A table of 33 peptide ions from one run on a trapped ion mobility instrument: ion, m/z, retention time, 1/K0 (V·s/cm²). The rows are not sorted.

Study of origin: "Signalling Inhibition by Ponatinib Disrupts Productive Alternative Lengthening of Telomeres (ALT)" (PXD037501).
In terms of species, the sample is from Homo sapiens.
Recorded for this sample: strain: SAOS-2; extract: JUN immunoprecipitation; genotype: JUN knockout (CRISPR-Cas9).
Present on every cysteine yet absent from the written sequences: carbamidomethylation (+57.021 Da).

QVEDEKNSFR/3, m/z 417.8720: 11.9 min, 1/K0 0.734
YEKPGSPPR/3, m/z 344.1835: 10.3 min, 1/K0 0.709
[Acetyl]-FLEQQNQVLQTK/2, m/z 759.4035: 68.0 min, 1/K0 0.987
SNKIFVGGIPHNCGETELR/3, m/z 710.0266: 35.4 min, 1/K0 0.844
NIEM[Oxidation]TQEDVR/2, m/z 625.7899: 15.6 min, 1/K0 0.858
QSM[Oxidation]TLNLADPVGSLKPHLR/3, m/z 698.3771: 54.0 min, 1/K0 0.873
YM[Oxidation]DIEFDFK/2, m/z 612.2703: 57.1 min, 1/K0 0.871
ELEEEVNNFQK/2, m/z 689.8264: 32.3 min, 1/K0 0.925
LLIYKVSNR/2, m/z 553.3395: 25.8 min, 1/K0 0.866
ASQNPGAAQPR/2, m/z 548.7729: 6.7 min, 1/K0 0.810
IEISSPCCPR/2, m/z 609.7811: 27.1 min, 1/K0 0.854
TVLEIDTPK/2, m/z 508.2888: 36.5 min, 1/K0 0.825
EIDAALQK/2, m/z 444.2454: 19.6 min, 1/K0 0.749
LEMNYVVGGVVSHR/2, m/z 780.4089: 46.5 min, 1/K0 1.026
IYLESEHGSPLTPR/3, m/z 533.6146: 33.8 min, 1/K0 0.808
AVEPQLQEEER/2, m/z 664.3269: 22.4 min, 1/K0 0.908
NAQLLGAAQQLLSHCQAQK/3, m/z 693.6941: 61.8 min, 1/K0 0.893
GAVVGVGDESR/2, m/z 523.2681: 17.9 min, 1/K0 0.810
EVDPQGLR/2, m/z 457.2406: 18.8 min, 1/K0 0.764
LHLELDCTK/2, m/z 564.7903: 27.9 min, 1/K0 0.861
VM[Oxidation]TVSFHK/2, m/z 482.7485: 14.0 min, 1/K0 0.785
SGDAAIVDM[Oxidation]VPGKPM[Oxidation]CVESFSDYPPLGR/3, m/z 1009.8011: 67.9 min, 1/K0 0.998
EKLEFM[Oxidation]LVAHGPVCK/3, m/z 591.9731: 39.9 min, 1/K0 0.825
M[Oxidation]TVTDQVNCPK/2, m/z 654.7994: 16.6 min, 1/K0 0.897
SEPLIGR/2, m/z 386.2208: 19.8 min, 1/K0 0.718
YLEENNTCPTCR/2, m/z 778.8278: 19.4 min, 1/K0 0.944
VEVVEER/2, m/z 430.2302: 14.2 min, 1/K0 0.737
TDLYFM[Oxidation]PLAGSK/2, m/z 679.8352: 56.1 min, 1/K0 0.896
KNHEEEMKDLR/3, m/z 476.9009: 9.9 min, 1/K0 0.768
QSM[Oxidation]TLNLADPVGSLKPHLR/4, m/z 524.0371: 54.1 min, 1/K0 0.795
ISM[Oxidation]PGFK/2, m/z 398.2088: 19.1 min, 1/K0 0.701
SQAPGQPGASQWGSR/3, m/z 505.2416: 13.8 min, 1/K0 0.792
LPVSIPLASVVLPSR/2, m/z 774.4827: 81.9 min, 1/K0 1.004